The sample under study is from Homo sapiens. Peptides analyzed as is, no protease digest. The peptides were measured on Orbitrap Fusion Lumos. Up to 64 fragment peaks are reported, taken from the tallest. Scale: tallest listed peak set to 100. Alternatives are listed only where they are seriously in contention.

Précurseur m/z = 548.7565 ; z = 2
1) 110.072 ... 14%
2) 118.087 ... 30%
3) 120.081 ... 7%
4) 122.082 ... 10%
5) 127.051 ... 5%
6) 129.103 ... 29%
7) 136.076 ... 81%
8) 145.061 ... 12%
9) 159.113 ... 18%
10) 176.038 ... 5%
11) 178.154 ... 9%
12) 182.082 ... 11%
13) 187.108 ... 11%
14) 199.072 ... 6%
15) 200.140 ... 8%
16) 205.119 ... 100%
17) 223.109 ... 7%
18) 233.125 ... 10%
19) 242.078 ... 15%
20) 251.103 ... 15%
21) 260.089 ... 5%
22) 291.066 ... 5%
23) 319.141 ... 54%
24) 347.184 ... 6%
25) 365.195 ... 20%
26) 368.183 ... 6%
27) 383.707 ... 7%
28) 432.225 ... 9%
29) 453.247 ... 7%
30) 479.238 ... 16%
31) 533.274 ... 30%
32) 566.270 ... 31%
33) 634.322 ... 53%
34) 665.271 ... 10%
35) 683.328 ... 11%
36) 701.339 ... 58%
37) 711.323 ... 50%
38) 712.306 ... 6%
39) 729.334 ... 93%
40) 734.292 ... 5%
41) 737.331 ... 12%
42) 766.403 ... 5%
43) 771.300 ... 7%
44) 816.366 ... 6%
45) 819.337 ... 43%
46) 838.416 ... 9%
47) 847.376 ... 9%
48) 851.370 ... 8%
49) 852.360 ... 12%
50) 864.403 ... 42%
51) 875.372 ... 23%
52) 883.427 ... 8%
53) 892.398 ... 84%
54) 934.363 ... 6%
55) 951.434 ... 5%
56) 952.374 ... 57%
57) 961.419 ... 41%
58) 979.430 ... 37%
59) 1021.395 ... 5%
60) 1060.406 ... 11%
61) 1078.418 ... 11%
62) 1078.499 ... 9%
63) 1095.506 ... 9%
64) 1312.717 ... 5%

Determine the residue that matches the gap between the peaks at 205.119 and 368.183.
Observed difference: 163.064. Matching residue: tyrosine (Y). Residue mass: 163.063.

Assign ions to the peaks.
118.087 = y1 +V | 205.119 = y2 +S | 368.183 = y3 +Y | 365.195 = b3 +NLH | 479.238 = b4 +N | 566.270 = b5 +S | 729.334 = b6 +Y | 892.398 = b7 +Y | 979.430 = b8 +S | 187.108 = y2-18 | 851.370 = y7-18 | 852.360 = y7-17 | 347.184 = b3-18 | 711.323 = b6-18 | 712.306 = b6-17 | 875.372 = b7-17 | 961.419 = b8-18 | 200.140 = a2 | 701.339 = a6 | 864.403 = a7 | 951.434 = a8 | 223.109 = int(SY-28) | 251.103 = int(SY) | 110.072 = immonium H | 136.076 = immonium Y

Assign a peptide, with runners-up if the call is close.
NLHNSYYSV
Est. probability: 99%

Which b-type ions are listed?
b3, b4, b5, b6, b7 and b8.

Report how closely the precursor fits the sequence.
Against the calculated m/z of 548.7565, the error is -0.1 ppm.

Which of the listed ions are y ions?
y1, y2 and y3.

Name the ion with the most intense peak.
At m/z 205.119: y2, corresponding to the last 2 residues (SV), charge 1+.